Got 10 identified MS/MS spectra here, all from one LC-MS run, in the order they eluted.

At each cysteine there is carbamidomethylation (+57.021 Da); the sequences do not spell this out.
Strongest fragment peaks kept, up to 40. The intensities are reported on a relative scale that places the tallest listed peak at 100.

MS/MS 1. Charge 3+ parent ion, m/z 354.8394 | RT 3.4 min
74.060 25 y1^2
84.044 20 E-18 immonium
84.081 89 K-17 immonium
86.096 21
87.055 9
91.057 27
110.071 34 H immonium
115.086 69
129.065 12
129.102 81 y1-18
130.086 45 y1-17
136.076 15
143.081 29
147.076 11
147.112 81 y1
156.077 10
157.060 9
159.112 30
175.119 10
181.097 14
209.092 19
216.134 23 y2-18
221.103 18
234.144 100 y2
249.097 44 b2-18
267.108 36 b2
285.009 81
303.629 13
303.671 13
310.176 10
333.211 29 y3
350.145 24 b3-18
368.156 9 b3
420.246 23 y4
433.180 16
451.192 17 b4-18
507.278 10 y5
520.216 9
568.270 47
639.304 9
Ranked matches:
  EHTTSSSVSK 0.99
Mods: none | Calculated mass: 1061.4989 Da | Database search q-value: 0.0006 | Protein: Spliceosome-associated protein CWC15 homolog (CWC15, Q9P013) | Location: 82-91 | Taxon: Homo sapiens

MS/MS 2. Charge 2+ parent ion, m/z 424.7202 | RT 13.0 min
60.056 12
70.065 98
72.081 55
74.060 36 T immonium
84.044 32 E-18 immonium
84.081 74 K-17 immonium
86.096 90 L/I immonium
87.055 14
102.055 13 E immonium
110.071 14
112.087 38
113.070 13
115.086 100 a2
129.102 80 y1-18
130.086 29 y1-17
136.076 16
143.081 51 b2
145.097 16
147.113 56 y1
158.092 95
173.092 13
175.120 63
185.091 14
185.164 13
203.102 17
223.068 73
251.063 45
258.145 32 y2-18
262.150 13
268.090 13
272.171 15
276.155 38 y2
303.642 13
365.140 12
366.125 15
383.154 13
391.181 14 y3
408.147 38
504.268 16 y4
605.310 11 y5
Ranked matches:
  AATTLDEK 0.99
Mods: none | Calculated mass: 847.4287 Da | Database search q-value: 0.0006 | Protein: Probable ATP-dependent RNA helicase DDX27 (DDX27, Q96GQ7) | Location: 82-89 | Taxon: Homo sapiens

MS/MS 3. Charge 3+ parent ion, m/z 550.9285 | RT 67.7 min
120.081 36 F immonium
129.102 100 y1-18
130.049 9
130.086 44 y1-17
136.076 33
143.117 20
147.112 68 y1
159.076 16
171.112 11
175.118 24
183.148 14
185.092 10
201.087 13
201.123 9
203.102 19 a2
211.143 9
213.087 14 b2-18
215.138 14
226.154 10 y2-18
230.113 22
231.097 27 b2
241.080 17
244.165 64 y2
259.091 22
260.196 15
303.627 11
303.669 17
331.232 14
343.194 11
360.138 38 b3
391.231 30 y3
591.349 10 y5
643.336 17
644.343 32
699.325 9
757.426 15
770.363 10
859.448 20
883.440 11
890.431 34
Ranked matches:
  TEEIAEEEETVFPK 0.90
Mods: none | Calculated mass: 1649.7672 Da | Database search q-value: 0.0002 | Protein: Nucleolar RNA helicase 2 (DDX21, Q9NR30) | Location: 41-54 | Taxon: Homo sapiens

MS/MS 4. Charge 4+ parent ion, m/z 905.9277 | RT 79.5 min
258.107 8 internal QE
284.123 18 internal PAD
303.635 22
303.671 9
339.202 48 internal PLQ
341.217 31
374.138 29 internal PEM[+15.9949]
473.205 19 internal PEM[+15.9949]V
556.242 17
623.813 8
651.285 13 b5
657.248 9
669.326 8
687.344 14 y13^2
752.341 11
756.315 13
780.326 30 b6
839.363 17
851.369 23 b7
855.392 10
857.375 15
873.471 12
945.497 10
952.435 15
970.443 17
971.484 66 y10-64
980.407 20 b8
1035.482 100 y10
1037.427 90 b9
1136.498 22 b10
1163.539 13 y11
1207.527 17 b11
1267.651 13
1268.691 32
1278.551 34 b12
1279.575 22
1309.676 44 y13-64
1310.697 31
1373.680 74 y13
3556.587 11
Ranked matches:
  HQQEQEAEGVAAPADPEM[+15.9949]VTLPLQPSSTM[+15.9949]GQVGR 0.90
Mods: oxidation on M18 and oxidation on M29 | Calculated mass: 3619.6883 Da | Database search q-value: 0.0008 | Protein: Bcl-2 homologous antagonist/killer (BAK1, Q16611) | Location: 43-76 | Taxon: Homo sapiens

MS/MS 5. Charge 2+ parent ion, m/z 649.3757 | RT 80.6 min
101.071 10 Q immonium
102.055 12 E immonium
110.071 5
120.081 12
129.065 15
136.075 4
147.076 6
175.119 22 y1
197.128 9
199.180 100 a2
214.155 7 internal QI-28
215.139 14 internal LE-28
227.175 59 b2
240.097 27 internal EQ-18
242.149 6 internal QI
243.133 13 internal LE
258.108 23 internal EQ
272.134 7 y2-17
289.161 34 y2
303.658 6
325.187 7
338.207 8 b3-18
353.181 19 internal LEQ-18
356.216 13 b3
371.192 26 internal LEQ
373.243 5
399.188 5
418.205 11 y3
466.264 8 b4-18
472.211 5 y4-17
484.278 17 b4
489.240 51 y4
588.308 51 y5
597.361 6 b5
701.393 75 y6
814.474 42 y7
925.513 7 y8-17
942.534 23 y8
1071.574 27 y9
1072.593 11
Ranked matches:
  LLEQILVAENR 0.99
Mods: none | Calculated mass: 1296.7402 Da | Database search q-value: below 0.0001 | Protein: NAD(+) hydrolase SARM1 (SARM1, Q6SZW1) | Location: 147-157 | Taxon: Homo sapiens

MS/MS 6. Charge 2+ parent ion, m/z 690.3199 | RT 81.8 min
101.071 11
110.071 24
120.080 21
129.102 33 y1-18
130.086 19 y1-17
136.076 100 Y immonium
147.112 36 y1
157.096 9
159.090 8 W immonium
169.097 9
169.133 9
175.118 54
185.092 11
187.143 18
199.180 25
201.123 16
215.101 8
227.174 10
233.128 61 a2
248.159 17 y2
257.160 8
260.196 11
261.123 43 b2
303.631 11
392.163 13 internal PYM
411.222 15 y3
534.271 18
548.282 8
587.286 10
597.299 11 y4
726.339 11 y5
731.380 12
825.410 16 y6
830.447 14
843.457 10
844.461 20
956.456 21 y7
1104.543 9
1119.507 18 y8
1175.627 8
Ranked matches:
  YPYMVEWYTK 0.99
Mods: none | Calculated mass: 1378.6268 Da | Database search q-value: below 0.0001 | Protein: Cytosolic 5'-nucleotidase 3A (NT5C3A, Q9H0P0) | Location: 146-155 | Taxon: Homo sapiens

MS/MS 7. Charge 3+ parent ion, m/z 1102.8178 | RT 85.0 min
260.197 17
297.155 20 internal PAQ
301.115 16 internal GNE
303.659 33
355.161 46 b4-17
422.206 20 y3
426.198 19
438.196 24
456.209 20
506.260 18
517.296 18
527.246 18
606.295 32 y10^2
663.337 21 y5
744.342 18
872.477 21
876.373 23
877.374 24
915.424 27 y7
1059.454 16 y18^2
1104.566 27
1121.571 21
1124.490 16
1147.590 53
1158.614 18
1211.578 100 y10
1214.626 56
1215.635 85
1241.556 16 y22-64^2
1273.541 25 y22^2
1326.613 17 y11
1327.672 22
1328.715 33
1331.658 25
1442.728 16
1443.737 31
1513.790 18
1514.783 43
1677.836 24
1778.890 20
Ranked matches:
  VTGNEM[+15.9949]LGLEEGDLEDDFDPAQHDQLM[+15.9949]QK 0.90
Mods: oxidation on M6 and oxidation on M27 | Calculated mass: 3305.4340 Da | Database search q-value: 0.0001 | Protein: Protein KRI1 homolog (KRI1, Q8N9T8) | Location: 371-399 | Taxon: Homo sapiens

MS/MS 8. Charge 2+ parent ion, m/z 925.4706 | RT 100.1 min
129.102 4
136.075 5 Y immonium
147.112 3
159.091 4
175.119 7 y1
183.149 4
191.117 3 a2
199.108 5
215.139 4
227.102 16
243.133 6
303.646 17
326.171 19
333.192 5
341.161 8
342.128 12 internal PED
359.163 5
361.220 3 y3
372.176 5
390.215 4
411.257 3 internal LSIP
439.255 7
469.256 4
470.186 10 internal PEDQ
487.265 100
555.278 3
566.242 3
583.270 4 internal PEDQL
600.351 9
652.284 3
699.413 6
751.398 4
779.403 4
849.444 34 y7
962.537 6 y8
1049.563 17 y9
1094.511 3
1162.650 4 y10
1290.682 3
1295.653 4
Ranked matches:
  AFPEDQLSIPEYVSVR 0.90
Mods: none | Calculated mass: 1848.9258 Da | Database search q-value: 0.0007 | Protein: Progesterone-induced-blocking factor 1 (PIBF1, Q8WXW3) | Location: 171-186 | Taxon: Homo sapiens

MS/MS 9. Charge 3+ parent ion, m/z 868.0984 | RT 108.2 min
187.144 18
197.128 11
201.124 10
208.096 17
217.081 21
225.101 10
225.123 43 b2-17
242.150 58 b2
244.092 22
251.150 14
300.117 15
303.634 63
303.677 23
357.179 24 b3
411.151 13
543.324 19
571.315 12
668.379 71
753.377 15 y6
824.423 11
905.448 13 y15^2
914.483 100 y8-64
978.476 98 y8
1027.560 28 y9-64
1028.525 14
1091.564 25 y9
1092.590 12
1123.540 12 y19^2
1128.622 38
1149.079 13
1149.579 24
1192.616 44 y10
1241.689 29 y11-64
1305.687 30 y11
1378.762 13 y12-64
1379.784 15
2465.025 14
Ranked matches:
  LQDTTFSFGYHLTLPQANM[+15.9949]VFR 0.90
Mods: oxidation on M19 | Calculated mass: 2601.2686 Da | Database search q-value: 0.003 | Protein: Mitochondrial import receptor subunit TOM40B (TOMM40L, Q969M1) | Location: 241-262 | Taxon: Homo sapiens

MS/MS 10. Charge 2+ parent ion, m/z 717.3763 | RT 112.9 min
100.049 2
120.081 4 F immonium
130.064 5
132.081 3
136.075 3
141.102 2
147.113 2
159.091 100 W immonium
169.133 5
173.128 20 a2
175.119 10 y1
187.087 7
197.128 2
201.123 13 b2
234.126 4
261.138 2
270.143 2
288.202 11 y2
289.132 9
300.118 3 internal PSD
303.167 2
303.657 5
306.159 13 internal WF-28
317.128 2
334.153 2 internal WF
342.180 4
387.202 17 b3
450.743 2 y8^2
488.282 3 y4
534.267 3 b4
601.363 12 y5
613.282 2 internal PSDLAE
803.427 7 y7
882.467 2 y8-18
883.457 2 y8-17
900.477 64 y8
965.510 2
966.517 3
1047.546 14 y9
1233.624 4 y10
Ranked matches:
  SLWFPSDLAELR 0.99
Mods: none | Calculated mass: 1432.7351 Da | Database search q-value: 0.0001 | Protein: Transmembrane protein 41A (TMEM41A, Q96HV5) | Location: 41-52 | Taxon: Homo sapiens

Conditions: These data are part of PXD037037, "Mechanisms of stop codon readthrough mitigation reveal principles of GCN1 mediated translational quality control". Species in the dataset: Caenorhabditis elegans and Homo sapiens. Cleaved with trypsin. How were the spectra acquired? On Q Exactive HF, using HCD.